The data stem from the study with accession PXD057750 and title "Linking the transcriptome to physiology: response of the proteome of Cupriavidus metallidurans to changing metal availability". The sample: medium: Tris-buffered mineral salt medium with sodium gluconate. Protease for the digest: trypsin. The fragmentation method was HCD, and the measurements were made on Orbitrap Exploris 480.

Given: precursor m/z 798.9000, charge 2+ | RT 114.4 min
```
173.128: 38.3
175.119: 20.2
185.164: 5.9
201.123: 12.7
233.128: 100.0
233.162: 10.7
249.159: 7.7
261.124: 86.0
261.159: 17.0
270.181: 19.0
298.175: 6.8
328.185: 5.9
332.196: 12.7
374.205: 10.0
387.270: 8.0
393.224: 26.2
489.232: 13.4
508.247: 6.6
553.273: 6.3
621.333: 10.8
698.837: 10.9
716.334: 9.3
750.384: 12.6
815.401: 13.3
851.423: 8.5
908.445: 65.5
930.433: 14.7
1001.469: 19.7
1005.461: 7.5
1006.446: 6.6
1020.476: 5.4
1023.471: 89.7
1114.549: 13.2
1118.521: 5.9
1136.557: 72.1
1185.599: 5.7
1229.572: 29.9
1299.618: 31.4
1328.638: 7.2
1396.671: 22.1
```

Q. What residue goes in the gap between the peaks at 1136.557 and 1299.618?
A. The interval measures 163.061 and matches tyrosine (Y), residue mass 163.063.

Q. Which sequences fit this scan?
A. SLPYIDGTELDFAR
Probability: 0.99

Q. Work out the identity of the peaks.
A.
173.128 → a2
175.119 → y1
201.123 → b2
233.128 → PY-CO internal
261.124 → PY internal
270.181 → a3
298.175 → b3
374.205 → LPY internal
393.224 → y3
489.232 → PYID internal
508.247 → y4
621.333 → y5
698.837 → y12++
750.384 → y6
851.423 → y7
908.445 → y8
1005.461 → y9-H2O
1006.446 → y9-NH3
1023.471 → y9
1136.557 → y10
1299.618 → y11
1396.671 → y12

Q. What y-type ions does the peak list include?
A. y1, y3, y4, y5, y6, y7, y8, y9, y10, y11 and y12.

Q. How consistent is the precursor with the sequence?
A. Since the calculated m/z is 798.8988, the error works out to +1.4 ppm.

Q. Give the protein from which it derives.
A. Iron-binding protein IscA (iscA, Q1LPL3), residues 74 to 87.

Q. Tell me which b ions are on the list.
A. b2 and b3.